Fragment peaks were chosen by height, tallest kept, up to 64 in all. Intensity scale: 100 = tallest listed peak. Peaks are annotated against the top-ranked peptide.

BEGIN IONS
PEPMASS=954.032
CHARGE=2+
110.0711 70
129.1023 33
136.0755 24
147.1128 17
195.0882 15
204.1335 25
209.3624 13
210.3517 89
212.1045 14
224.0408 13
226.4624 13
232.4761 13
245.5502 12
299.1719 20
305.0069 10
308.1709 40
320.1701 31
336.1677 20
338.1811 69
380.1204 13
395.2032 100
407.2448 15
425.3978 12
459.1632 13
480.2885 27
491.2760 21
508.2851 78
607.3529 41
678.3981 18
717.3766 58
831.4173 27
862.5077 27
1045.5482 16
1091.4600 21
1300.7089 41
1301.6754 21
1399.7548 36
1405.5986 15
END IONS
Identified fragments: 147.1128 -> y1, 204.1335 -> y2, 491.2760 -> y5, 717.3766 -> y7, 831.4173 -> y8, 1045.5482 -> y10, 1300.7089 -> y13, 1399.7548 -> y14, 338.1811 -> b3, 395.2032 -> b4, 508.2851 -> b5, 607.3529 -> b6, 678.3981 -> b7, 862.5077 -> b9, 129.1023 -> y1-H2O, 320.1701 -> b3-H2O, 480.2885 -> a5, 195.0882 -> internal HG, 308.1709 -> internal LHG, 110.0711 -> immonium H
Proposed sequence: SLHGIVAALTINPESSIGK
Probability: 99%
Other contenders: none in contention
Modified residues: none
Monoisotopic mass: 1906.0524 Da
Share of listed intensity explained: 69%
Bonds covered: 11 of 18
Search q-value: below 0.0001
Protein: 3-hexulose-6-phosphate isomerase (hxlB, P42404)
Residues: 103-121
Taxon: Bacillus subtilis
Neutral mass: 1906.049 Da
Order not fixed by the main ion series: S1-H3, A8-L9, T10-I11, P13-E14, S15-I17

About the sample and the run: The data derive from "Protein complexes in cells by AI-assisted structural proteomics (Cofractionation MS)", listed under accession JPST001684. The sample was taken from Bacillus subtilis subsp. subtilis str. 168. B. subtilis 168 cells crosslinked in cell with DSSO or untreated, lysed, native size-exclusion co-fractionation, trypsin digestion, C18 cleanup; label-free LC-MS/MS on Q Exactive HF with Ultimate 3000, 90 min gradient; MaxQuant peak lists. Conditions of this sample: strain: 168. Proteolysis: trypsin.